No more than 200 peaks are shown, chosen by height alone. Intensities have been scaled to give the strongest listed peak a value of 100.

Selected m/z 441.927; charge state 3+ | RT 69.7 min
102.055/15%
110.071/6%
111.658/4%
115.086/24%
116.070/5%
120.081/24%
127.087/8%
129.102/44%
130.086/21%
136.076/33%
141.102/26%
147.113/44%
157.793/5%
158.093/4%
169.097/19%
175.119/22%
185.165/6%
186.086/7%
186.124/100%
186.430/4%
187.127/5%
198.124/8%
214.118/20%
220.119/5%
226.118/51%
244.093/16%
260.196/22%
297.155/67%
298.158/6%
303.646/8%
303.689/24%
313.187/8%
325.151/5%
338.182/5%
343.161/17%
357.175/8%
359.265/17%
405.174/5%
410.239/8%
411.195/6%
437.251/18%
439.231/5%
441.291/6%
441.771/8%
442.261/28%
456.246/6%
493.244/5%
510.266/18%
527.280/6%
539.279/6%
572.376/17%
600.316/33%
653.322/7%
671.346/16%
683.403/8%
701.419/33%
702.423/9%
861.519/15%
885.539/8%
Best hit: NVPQALENVVIK - almost certain
Bond coverage: 8 of 11 | Organism: Streptococcus mutans | Neutral mass: 1322.759 Da | Order taken from the database: N1-V2, P3-Q4, N8-V9
Labelled peaks:
y1+	147.113
y2+	260.196
y3+	359.265
y5+	572.376
y6+	701.419
y8+	885.539
b2+	214.118
b4+	439.231
b5+	510.266
y1-H2O+	129.102
y1-NH3+	130.086
y6-H2O+	683.403
b5-NH3+	493.244
a2+	186.124
int(PQA)	297.155
int(QAL)	313.187
int(ENV-H2O)	325.151
int(ENV)	343.161
int(LEN)	357.175
int(PQAL)	410.239
int(LENV)	456.246
int(PQALE)	539.279
int(PQALEN)	653.322
Imm-E	102.055
a2+ isotope	187.127
int(PQA) isotope	298.158
y6+ isotope	702.423

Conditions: Sample origin: Streptococcus mutans serotype C. Streptococcus mutans wild type and deletion mutants of sortase A and the 4'-phosphopantetheinyl transferase Sfp were compared. These runs are the proteomes of cytoplasmic membrane preparations from each strain. The design tests how the gene deletions change the membrane proteome. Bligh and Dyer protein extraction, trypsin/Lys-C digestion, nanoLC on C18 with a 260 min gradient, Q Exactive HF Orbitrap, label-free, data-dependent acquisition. Sample details: material: cytoplasmic membrane; medium: Terleckyj defined medium; genotype: wild type. Peptides were generated by digestion with trypsin. Data acquired on Q Exactive HF.